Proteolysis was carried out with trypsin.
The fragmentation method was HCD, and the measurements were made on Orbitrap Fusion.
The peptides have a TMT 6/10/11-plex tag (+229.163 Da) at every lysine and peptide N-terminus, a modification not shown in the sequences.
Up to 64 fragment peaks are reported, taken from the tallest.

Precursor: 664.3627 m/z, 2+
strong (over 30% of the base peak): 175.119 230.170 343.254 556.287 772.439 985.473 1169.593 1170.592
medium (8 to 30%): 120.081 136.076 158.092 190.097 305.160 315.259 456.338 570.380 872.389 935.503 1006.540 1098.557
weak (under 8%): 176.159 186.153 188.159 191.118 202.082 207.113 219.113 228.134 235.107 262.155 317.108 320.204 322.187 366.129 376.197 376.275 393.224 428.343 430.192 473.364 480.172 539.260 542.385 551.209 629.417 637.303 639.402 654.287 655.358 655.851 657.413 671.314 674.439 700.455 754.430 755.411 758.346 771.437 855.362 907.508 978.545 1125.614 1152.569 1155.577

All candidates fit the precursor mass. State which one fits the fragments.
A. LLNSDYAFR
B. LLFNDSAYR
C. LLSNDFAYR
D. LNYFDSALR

A, i.e. LLNSDYAFR.

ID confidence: 0.99
Fragment assignments:
m/z 120.081: imm F
m/z 136.076: imm Y
m/z 158.092: y1-NH3
m/z 175.119: y1
m/z 191.118: internal AF-CO
m/z 202.082: internal NS
m/z 207.113: internal YA-CO
m/z 219.113: internal AF
m/z 228.134: internal LN
m/z 230.170: cleaved tag
m/z 235.107: internal YA
m/z 305.160: y2-NH3
m/z 315.259: a1
m/z 317.108: internal NSD
m/z 322.187: y2
m/z 343.254: b1
m/z 366.129: internal SDY
m/z 376.197: y3-NH3
m/z 393.224: y3
m/z 428.343: a2
m/z 430.192: internal LNSD
m/z 456.338: b2
m/z 480.172: internal NSDY
m/z 539.260: y4-NH3
m/z 542.385: a3
m/z 556.287: y4
m/z 570.380: b3
m/z 629.417: a4
m/z 639.402: b4-H2O
m/z 654.287: y5-NH3
m/z 655.358: precursor-H2O++
m/z 655.851: precursor-NH3++
m/z 657.413: b4
m/z 671.314: y5
m/z 754.430: b5-H2O
m/z 755.411: b5-NH3
m/z 758.346: y6
m/z 772.439: b5
m/z 855.362: y7-NH3
m/z 872.389: y7
m/z 907.508: a6
m/z 935.503: b6
m/z 978.545: a7
m/z 985.473: y8
m/z 1006.540: b7